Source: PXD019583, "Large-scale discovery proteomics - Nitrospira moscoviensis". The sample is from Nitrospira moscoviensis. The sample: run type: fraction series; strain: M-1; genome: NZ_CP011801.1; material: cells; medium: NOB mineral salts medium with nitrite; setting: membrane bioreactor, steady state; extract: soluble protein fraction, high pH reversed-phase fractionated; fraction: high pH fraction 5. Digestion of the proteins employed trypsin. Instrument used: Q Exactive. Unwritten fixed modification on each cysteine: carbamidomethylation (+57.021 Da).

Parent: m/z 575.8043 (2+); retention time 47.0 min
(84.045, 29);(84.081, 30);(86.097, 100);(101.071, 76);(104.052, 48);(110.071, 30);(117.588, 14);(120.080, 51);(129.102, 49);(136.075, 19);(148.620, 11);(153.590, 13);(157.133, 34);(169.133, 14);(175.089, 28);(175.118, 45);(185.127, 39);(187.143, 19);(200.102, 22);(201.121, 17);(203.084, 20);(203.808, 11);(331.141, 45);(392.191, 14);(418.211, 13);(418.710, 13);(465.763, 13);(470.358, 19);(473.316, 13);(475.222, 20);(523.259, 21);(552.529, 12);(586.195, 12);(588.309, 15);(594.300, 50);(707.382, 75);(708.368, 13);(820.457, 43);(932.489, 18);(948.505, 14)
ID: MAQLIANYAR
Confidence in the match: 99%
Monoisotopic mass: 1149.5965 Da
Matched intensity: 62%
Bond coverage: 6 of 9
Source protein: Photosynthesis system II assembly factor Ycf48/Hcf136-like domain-containing protein (NITMOv2_1373, A0A0K2GA26)
Taxon: Nitrospira moscoviensis
Identified fragments:
(84.045, 29) Imm-Q-NH3;(84.081, 30) ?;(86.097, 100) Imm-L/I;(101.071, 76) Imm-Q;(104.052, 48) Imm-M;(110.071, 30) ?;(117.588, 14) ?;(120.080, 51) ?;(129.102, 49) ?;(136.075, 19) Imm-Y;(148.620, 11) ?;(153.590, 13) ?;(157.133, 34) int. IA-CO;(169.133, 14) ?;(175.089, 28) a2;(175.118, 45) y1;(185.127, 39) int. IA;(187.143, 19) ?;(200.102, 22) int. AQ;(201.121, 17) ?;(203.084, 20) b2;(203.808, 11) ?;(331.141, 45) b3;(392.191, 14) y3-NH3;(418.211, 13) ?;(418.710, 13) ?;(465.763, 13) ?;(470.358, 19) ?;(473.316, 13) ?;(475.222, 20) ?;(523.259, 21) y4;(552.529, 12) ?;(586.195, 12) ?;(588.309, 15) ?;(594.300, 50) y5;(707.382, 75) y6;(708.368, 13) ?;(820.457, 43) y7;(932.489, 18) ?;(948.505, 14) ?